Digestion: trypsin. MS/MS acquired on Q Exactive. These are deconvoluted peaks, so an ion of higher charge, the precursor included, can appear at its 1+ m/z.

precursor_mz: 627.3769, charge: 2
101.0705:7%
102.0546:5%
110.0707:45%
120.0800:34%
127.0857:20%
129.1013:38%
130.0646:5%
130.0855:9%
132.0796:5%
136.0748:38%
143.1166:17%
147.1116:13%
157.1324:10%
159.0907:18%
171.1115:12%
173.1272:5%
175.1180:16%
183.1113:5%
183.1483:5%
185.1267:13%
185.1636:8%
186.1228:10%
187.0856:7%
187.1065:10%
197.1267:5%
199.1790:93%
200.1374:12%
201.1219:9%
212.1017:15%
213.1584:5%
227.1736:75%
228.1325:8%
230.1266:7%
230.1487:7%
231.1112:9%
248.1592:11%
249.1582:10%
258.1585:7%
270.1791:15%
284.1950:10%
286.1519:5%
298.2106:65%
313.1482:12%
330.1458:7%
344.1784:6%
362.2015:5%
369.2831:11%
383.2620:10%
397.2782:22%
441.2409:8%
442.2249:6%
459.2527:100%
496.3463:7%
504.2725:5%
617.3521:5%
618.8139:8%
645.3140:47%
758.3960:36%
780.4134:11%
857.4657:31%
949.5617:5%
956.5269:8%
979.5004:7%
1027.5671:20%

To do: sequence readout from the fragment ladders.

The precursor m/z of 627.3769 at charge 2+ translates to a neutral mass of 1252.739 Da.

From a start of water plus a proton (19.018), the y ions read from the C-terminal end:
y1 147.1116: +128.0938 = K
y2 248.1592: +101.0476 = T
y3 362.2015: +114.0423 = N
y4 459.2527: +97.0512 = P
y 645.3140: +186.0613 = tentatively W, or A + D, or E + G, order unknown
y 758.3960: +113.0820 = L/I
y 857.4657: +99.0697 = V
y 956.5269: +99.0612 = V
y 1027.5671: +71.0402 = A
From the final y ion to the full peptide (MH+): 226.18 = possibly L/I + L/I

b series read N-terminus first; origin at a proton (1.007):
b2 227.1736: +226.1663 = possibly L/I + L/I
b3 298.2106: +71.0370 = A
b4 397.2782: +99.0676 = V
b5 496.3463: +99.0681 = V

What the steps support is {226.1663}AVVL{186.0613}PNTK; they leave the rest open. I and L are not distinguished.

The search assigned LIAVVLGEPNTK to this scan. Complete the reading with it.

LI weighs 226.168, for the gap of 226.1663.
GE weighs 186.064, for the gap of 186.0613.
Calculated mass 1252.739 Da; observed 1252.739 Da.

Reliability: almost certain, 99%
Peaks accounted for:
102.0546 → immonium E
129.1013 → y1-H2O
130.0855 → y1-NH3
143.1166 → internal-AV-CO
147.1116 → y1
157.1324 → internal-IA-CO
171.1115 → internal-AV
185.1267 → internal-IA
185.1636 → internal-VL-CO
199.1790 → a2
212.1017 → internal-PN
213.1584 → internal-VL
227.1736 → b2
230.1487 → y2-H2O
248.1592 → y2
270.1791 → internal-AVV
284.1950 → internal-IAV
298.2106 → b3
313.1482 → internal-PNT
362.2015 → y3
369.2831 → a4
383.2620 → internal-IAVV
397.2782 → b4
441.2409 → y4-H2O
442.2249 → y4-NH3
459.2527 → y4
496.3463 → b5
645.3140 → y6
758.3960 → y7
857.4657 → y8
956.5269 → y9
1027.5671 → y10